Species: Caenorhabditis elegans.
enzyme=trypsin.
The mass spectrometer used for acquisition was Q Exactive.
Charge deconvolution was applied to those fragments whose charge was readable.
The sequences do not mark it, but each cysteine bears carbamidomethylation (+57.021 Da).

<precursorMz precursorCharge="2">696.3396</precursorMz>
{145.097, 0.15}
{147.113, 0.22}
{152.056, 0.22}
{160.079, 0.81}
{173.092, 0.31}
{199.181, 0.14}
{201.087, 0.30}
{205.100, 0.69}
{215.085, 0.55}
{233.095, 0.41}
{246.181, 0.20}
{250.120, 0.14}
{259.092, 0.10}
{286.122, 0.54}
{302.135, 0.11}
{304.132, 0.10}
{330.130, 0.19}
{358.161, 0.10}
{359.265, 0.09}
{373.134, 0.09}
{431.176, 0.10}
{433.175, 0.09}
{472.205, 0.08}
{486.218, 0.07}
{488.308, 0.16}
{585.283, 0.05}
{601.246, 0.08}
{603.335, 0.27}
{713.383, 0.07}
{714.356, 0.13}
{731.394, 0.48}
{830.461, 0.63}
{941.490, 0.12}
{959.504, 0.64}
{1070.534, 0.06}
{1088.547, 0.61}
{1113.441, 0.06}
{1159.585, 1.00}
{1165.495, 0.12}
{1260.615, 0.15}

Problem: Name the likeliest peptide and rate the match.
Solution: MTAEEVQDQ[Deamidated]IVK (prob. 0.99)

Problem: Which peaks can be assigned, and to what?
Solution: 147.11 is y1, 246.18 is y2, 359.27 is y3, 488.31 is y4, 603.34 is y5, 731.39 is y6, 830.46 is y7, 959.50 is y8, 1088.55 is y9, 1159.59 is y10, 233.10 is b2, 304.13 is b3, 433.18 is b4, 713.38 is y6-H2O, 941.49 is y8-H2O, 1070.53 is y9-H2O, 215.09 is b2-H2O, 286.12 is b3-H2O, 205.10 is a2, 145.10 is int TA-CO, 173.09 is int TA, 201.09 is int AE, 259.09 is int EE, 302.14 is int TAE, 330.13 is int AEE, 358.16 is int EEV, 373.13 is int QDQ[Deamidated], 431.18 is int TAEE, 472.21 is int EVQD, 486.22 is int EEVQ

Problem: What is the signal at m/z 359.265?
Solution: The peak at m/z 359.265 is y3: the last 3 residues (IVK), charge 1+.

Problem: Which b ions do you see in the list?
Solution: b2, b3 and b4.